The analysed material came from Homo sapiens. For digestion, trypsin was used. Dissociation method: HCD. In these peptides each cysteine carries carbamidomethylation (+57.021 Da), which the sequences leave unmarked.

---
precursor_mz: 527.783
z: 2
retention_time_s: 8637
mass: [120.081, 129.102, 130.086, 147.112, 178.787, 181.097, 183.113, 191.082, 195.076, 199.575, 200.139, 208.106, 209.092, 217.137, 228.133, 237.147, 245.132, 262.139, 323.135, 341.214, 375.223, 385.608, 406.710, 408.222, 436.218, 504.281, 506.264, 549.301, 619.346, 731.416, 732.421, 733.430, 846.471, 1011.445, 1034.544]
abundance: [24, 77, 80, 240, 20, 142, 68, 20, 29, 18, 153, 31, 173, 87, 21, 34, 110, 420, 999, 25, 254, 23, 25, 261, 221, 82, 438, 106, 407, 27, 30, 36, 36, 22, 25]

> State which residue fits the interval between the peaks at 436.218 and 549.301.
The separation is 113.083, consistent with leucine or isoleucine (L/I) at residue mass 113.084.

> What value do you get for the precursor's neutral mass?
Neutral mass = 2 × (m/z − 1.00728) = 1053.551 Da.

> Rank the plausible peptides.
[Gln->pyro-Glu]-QPNLLMIDK, probability 0.99

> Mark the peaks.
y1 147.11
y2 262.14
y3 375.22
y4 506.26
y5 619.35
y7 846.47
b2 209.09
b3 323.14
b4 436.22
b5 549.30
y1-H2O 129.10
y1-NH3 130.09
b2-H2O 191.08
a2 181.10
a4 408.22
int NL-CO 200.14
int LM-CO 217.14
int NL 228.13
int LM 245.13

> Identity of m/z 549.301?
Identity of m/z 549.301: b5 - the first 5 residues (QPNLL), charge 1+.